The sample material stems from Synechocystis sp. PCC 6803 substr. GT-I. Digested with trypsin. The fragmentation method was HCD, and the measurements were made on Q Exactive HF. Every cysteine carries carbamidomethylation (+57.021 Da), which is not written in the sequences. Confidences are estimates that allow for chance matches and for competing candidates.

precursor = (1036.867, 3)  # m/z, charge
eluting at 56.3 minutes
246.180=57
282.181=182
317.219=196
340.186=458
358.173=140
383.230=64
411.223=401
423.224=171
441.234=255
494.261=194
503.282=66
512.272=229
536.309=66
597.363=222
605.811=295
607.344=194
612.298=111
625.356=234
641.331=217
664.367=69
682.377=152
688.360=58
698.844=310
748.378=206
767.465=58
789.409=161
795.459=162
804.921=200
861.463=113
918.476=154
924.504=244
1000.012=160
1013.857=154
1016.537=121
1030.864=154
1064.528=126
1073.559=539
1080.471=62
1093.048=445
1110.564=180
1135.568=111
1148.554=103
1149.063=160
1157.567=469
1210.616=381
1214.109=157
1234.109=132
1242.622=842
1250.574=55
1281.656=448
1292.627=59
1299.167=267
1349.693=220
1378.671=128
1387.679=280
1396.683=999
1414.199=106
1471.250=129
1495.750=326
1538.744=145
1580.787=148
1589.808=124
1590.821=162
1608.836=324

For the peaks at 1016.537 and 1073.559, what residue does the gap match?
A difference of 57.022 is observed; it matches glycine (G), residue mass 57.021.

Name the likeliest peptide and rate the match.
1. APLETLGLEGEYNILVN[Deamidated]AHGGGLTGQADAVK (99%)

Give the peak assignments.
- y2, 246.180
- y3, 317.219
- y5, 503.282
- y7, 688.360
- y8, 789.409
- y11, 1016.537
- y12, 1073.559
- y13, 1210.616
- y13 2+, 605.811
- y14, 1281.656
- y14 2+, 641.331
- y15, 1396.683
- y15 2+, 698.844
- y16, 1495.750
- y16 2+, 748.378
- y17, 1608.836
- y17 2+, 804.921
- y18 2+, 861.463
- y19 2+, 918.476
- y20 2+, 1000.012
- y21 2+, 1064.528
- y22 2+, 1093.048
- y23 2+, 1157.567
- y24 2+, 1214.109
- y25 2+, 1242.622
- y26 2+, 1299.167
- y27 2+, 1349.693
- y28 2+, 1414.199
- b3, 282.181
- b4, 411.223
- b5, 512.272
- b6, 625.356
- b7, 682.377
- b8, 795.459
- b9, 924.504
- b11, 1110.564
- b13, 1387.679
- y15-H2O, 1378.671
- y17-H2O, 1590.821
- y23-H2O 2+, 1148.554
- y23-NH3 2+, 1149.063
- y25-NH3 2+, 1234.109
- b5-H2O, 494.261
- b6-H2O, 607.344
- b7-H2O, 664.367
- a4, 383.230
- a6, 597.363
- a8, 767.465
- parent-H2O 3+, 1030.864
- internal PLE, 340.186
- internal TGQA, 358.173
- internal PLET, 441.234

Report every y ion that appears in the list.
y2, y3, y5, y7, y8, y11, y12, y13, y14, y15, y16, y17, y18, y19, y20, y21, y22, y23, y24, y25, y26, y27 and y28.

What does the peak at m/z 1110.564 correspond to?
The peak at m/z 1110.564 is assigned to b11, which represents the first 11 residues (APLETLGLEGE), charge 1+.

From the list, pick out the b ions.
b3, b4, b5, b6, b7, b8, b9, b11 and b13.